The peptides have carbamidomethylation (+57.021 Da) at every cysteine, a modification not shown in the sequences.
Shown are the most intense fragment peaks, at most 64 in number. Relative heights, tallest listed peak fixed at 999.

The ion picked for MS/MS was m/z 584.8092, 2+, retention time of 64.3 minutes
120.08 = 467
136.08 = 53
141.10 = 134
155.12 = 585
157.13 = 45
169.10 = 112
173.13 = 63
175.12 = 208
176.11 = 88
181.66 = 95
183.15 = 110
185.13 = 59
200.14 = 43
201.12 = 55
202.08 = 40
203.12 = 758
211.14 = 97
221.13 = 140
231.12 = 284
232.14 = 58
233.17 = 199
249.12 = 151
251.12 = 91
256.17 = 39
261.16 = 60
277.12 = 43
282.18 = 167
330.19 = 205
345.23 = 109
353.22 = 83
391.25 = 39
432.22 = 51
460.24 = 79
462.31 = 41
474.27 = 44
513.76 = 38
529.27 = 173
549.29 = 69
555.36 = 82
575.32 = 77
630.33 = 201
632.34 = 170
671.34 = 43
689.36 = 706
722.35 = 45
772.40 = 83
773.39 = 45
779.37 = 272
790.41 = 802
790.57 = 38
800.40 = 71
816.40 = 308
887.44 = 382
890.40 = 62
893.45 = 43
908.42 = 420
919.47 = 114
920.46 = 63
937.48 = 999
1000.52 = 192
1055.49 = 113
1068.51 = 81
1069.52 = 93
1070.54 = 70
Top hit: APLAWTPQER
Est. probability: 99%
Explained intensity: 19% | Backbone bonds with an ion: 8 of 9 | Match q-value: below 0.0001 | Protein: Uncharacterized protein (A4S10_00129, A0A066RU84) | Residues: 38-47 | Stretches of unproven order: Q8-E9
Fragment annotation: 175.12 -> y1; 432.22 -> y3; 529.27 -> y4; 630.33 -> y5; 816.40 -> y6; 887.44 -> y7; 1000.52 -> y8; 549.29 -> y9(2+); 169.10 -> b2; 282.18 -> b3; 353.22 -> b4; 141.10 -> a2
Further peaks fit a co-eluting peptide: VMFTGGTEIGR, 2+, precursor 584.30. Ions: 231.12 -> b2; 232.14 -> y2; 345.23 -> y3; 474.27 -> y4; 575.32 -> y5; 632.34 -> y6; 689.36 -> y7; 790.41 -> y8; 937.48 -> y9; 1068.51 -> y10

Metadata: The material is from Mycobacterium tuberculosis H37Rv. Proteins were digested with trypsin. Note that the instrument was Orbitrap Eclipse.